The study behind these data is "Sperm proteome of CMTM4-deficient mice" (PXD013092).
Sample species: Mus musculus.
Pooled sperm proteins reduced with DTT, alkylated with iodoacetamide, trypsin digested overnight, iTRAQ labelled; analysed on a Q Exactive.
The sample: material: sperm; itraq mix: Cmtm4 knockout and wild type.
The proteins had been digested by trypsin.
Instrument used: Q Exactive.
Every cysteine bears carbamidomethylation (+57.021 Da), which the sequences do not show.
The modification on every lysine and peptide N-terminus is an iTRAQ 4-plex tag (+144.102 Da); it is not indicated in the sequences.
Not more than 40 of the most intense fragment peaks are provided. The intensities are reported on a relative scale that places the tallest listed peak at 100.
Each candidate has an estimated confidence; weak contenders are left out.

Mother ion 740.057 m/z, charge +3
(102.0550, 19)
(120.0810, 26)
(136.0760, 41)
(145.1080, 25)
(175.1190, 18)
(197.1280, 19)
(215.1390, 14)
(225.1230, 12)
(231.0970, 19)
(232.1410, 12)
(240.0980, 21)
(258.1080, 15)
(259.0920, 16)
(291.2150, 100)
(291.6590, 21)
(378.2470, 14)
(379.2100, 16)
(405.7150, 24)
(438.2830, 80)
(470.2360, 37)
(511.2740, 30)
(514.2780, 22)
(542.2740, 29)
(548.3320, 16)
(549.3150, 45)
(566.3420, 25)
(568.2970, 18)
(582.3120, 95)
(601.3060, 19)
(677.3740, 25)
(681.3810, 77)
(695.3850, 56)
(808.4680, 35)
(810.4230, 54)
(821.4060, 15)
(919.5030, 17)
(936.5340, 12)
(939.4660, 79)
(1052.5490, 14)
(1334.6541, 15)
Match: HTQAVEELTEQLEQFK
P(correct): 99%
Calculated monoisotopic mass: 2217.1521 Da
Cleavages seen: 12 of 15
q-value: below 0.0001
Protein: Myosin-11 (Myh11, O08638)
Location: 1201-1216
Organism: Mus musculus
Measured neutral mass: 2217.149 Da
Stretches of unproven order: H1-Q3, T9-E10
Fragment matches: 291.2150 (y1), 438.2830 (y2), 566.3420 (y3), 695.3850 (y4), 808.4680 (y5), 936.5340 (y6), 511.2740 (b3), 582.3120 (b4), 291.6590 (b4^2), 681.3810 (b5), 810.4230 (b6), 405.7150 (b6^2), 939.4660 (b7), 470.2360 (b7^2), 1052.5490 (b8), 548.3320 (y3-H2O), 549.3150 (y3-NH3), 677.3740 (y4-H2O), 919.5030 (y6-NH3), 568.2970 (b9-H2O^2), 197.1280 (int(LT-H2O)), 215.1390 (int(LT)), 231.0970 (int(TE)), 240.0980 (int(EQ-H2O)), 258.1080 (int(EQ)), 259.0920 (int(EE)), 102.0550 (imm. E), 120.0810 (imm. F), 145.1080 (intact tag)